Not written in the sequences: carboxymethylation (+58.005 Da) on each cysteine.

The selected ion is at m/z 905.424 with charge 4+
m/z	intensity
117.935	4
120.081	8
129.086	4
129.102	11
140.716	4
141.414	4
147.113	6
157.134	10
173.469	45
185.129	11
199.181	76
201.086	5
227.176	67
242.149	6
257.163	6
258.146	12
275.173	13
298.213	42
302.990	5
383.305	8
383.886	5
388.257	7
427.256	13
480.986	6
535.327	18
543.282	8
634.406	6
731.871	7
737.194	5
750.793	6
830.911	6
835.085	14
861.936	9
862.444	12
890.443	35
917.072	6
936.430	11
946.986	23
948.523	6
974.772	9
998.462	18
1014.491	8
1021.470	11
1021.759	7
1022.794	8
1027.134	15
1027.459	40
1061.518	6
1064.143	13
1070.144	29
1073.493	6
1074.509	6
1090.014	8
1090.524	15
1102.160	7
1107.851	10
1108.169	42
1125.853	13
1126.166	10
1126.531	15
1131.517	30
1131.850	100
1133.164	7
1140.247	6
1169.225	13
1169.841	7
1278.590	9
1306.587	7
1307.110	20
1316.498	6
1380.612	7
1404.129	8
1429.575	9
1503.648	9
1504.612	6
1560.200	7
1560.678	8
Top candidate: ILALESADGHGGCSAGNDIGPYGERDDQQVFIQK
Match probability: 0.99
PTMs: only the fixed ones | Chemical formula: C153H236N44O56S | Calculated mass: 3617.6693 Da | Share of listed intensity explained: 57% | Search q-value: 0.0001 | Protein match: SH3KBP1-binding protein 1 (SHKBP1, Q8TBC3) | Location: 479-512 | Observed mass: 3617.667 Da | Order taken from the database: S6-G9, G11-A15, N17-D18, P21-Y22, G23-V30
Ion assignments: {"imm. F": 120.081, "y(1)-H2O": 129.102, "y(1)": 147.113, "a(2)": 199.181, "b(2)": 227.176, "y(2)-H2O": 257.163, "y(2)-NH3": 258.146, "y(2)": 275.173, "b(3)": 298.213, "y(3)": 388.257, "int(LALE)": 427.256, "y(4)": 535.327, "y(12)++": 731.871, "y(14)++": 861.936, "y(14)++ isotope": 862.444, "y(15)++": 890.443, "y(25)+++": 917.072, "y(16)++": 946.986, "y(29)+++": 1027.134, "y(29)+++ isotope": 1027.459, "y(18)++": 1061.518, "y(30)+++": 1070.144, "y(19)++": 1090.014, "y(19)++ isotope": 1090.524, "y(32)+++": 1131.517, "y(32)+++ isotope": 1131.850, "y(33)+++": 1169.225, "y(24)++": 1306.587}

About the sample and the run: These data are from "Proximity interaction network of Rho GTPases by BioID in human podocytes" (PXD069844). The origin of the sample is Homo sapiens. The protease here was trypsin. What were the spectra measured on? Orbitrap Fusion.